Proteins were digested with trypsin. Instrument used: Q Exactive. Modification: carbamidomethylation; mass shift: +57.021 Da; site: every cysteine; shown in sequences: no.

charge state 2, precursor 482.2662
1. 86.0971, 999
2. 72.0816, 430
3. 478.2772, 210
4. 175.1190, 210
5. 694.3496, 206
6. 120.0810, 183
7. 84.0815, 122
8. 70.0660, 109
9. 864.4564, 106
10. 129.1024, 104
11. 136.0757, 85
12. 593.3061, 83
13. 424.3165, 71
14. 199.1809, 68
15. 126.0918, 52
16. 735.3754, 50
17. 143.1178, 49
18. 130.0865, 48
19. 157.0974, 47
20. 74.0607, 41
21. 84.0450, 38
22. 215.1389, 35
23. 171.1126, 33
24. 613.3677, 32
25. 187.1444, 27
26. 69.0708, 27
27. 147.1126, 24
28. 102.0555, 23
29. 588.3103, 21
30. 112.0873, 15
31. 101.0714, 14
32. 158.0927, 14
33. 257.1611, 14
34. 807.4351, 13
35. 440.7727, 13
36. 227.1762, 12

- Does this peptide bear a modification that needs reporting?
  No modifications to list.

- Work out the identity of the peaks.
  y1 (175.1190), y4 (478.2772), y5 (593.3061), y6 (694.3496), y7 (807.4351), y8 (864.4564), b2 (157.0974), y1-NH3 (158.0927), y2-NH3 (257.1611), a2 (129.1024), internal GI-CO (143.1178), internal GI (171.1126), internal IT-CO (187.1444), internal IT (215.1389), Imm-V (72.0816), Imm-T (74.0607), Imm-L/I (86.0971), Imm-R-NH3 (112.0873), Imm-F (120.0810)

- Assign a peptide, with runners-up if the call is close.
  VGITDGFVR, very high, 99%

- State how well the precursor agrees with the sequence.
  Theoretical m/z 482.2665; mass error -0.7 ppm.